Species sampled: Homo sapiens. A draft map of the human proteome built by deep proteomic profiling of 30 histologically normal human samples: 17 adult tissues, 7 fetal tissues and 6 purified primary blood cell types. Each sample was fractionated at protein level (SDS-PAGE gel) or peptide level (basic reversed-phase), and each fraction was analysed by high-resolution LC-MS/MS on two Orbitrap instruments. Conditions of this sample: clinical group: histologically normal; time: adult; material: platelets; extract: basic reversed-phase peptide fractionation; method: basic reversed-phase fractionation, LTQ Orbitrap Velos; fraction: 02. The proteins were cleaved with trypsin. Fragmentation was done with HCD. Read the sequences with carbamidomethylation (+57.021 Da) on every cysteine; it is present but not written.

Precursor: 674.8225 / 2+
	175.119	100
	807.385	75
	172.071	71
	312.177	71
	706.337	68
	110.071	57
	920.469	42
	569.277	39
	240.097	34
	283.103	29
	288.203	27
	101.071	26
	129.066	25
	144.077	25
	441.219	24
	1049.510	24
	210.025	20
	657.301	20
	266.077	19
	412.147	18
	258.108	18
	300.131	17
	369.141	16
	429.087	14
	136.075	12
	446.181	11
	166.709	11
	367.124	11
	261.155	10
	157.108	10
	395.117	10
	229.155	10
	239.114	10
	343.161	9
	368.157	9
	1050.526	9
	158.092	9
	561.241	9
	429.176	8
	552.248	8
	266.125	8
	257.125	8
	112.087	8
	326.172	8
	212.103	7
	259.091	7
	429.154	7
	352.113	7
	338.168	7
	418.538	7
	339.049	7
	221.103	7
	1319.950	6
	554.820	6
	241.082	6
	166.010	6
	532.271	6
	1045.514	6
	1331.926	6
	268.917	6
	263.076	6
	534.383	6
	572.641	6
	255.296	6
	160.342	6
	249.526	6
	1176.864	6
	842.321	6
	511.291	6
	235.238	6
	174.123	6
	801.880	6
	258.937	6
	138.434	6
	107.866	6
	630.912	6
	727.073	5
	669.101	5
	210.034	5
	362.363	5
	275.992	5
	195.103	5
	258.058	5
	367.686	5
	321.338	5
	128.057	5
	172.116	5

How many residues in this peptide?
10 residues.

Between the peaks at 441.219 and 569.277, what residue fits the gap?
Gap of 128.058 observed, consistent with residue mass 128.059 for glutamine (Q).

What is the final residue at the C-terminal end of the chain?
It is arginine (R).

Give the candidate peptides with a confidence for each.
(carb)-QQELTHQEHR (0.99)

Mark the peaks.
101.071  immonium Q
110.071  immonium H
112.087  immonium R-NH3
144.077  a1
157.108  y1-H2O
158.092  y1-NH3
172.071  b1
175.119  y1
221.103  internal TH-H2O
239.114  internal TH
240.097  internal QE-H2O
258.108  internal QE
266.125  internal HQ
283.103  b2-NH3
300.131  b2
312.177  y2
412.147  b3-NH3
429.176  b3
441.219  y3
552.248  y4-NH3
569.277  y4
706.337  y5
807.385  y6
920.469  y7
1049.510  y8

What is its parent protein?
Vinculin (VCL, P18206), residues 179 to 188.